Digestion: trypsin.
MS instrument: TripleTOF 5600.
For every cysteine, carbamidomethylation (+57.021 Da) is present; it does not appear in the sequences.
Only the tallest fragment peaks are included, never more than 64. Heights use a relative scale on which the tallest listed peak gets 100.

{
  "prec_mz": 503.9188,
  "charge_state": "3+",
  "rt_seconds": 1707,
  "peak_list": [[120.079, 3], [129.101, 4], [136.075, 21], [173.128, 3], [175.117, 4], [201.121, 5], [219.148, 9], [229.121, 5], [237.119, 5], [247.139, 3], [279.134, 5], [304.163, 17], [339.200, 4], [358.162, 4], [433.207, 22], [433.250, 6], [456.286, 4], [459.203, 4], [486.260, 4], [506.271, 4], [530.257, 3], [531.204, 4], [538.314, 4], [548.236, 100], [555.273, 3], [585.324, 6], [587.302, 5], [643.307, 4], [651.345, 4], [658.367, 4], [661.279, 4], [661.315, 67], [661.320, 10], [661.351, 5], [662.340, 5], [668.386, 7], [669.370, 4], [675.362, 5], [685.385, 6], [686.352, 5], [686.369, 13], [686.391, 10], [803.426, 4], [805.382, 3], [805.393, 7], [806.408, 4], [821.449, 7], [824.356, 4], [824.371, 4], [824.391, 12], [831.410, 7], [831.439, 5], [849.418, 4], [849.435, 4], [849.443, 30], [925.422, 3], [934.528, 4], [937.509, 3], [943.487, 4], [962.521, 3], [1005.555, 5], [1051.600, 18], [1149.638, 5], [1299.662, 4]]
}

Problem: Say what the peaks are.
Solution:
  175.117 y1 +R
  304.163 y2 +E
  433.207 y3 +E
  548.236 y4 +D
  661.315 y5 +L
  824.371 y6 +Y
  925.422 y7 +T
  456.286 b4
  585.324 b5 +E
  686.369 b6 +T
  849.435 b7 +Y
  962.521 b8 +L
  531.204 y4-NH3
  643.307 y5-H2O
  831.439 b7-H2O
  934.528 a8
  358.162 internal-DLE
  136.075 imm Y

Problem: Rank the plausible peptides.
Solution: VKDLETYLDEER, very strong

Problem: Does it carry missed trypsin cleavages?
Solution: Missed cleavage count: 1; located after K2.

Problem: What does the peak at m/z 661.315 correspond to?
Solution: The signal at m/z 661.315 is annotated y5: the last 5 residues (LDEER), charge 1+.

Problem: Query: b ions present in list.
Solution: b4, b5, b6, b7 and b8.